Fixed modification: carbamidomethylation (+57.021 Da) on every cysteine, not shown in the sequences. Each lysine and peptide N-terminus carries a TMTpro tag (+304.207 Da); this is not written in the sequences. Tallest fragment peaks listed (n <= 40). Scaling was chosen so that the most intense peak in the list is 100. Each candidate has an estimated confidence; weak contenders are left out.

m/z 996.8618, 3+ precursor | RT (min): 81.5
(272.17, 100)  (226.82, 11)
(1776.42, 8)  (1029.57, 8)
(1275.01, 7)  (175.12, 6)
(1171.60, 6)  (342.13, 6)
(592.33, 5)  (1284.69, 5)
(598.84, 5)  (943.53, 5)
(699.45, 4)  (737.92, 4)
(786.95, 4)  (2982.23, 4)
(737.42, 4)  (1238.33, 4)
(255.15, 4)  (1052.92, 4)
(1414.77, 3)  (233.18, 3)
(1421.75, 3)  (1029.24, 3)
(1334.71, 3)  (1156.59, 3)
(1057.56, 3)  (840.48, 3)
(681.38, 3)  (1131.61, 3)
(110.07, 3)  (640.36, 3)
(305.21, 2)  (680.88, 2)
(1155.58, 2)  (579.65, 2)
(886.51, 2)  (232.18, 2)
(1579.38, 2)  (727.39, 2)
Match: ATYSINNDGITLHLNGADDLGLIQR (prob. 90%)
Monoisotopic mass: 2987.5637 Da
Precursor mass error: -0.0 ppm
Bonds covered: 9 of 24
Precursor neutral mass: 2987.564 Da
Assignments:
(272.17, 100)(?)  (226.82, 11)(?)
(1776.42, 8)(?)  (1029.57, 8)(?)
(1275.01, 7)(?)  (175.12, 6)(y1)
(1171.60, 6)(y11)  (342.13, 6)(?)
(592.33, 5)(?)  (1284.69, 5)(y12)
(598.84, 5)(?)  (943.53, 5)(?)
(699.45, 4)(y6)  (737.92, 4)(?)
(786.95, 4)(?)  (2982.23, 4)(?)
(737.42, 4)(?)  (1238.33, 4)(?)
(255.15, 4)(?)  (1052.92, 4)(?)
(1414.77, 3)(?)  (233.18, 3)(?)
(1421.75, 3)(y13)  (1029.24, 3)(?)
(1334.71, 3)(?)  (1156.59, 3)(?)
(1057.56, 3)(y10)  (840.48, 3)(b5)
(681.38, 3)(?)  (1131.61, 3)(?)
(110.07, 3)(imm H)  (640.36, 3)(b3)
(305.21, 2)(cleaved tag)  (680.88, 2)(?)
(1155.58, 2)(?)  (579.65, 2)(?)
(886.51, 2)(?)  (232.18, 2)(?)
(1579.38, 2)(?)  (727.39, 2)(b4)

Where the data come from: Proteins were cut into peptides with trypsin. MS/MS acquired on Orbitrap Fusion Lumos.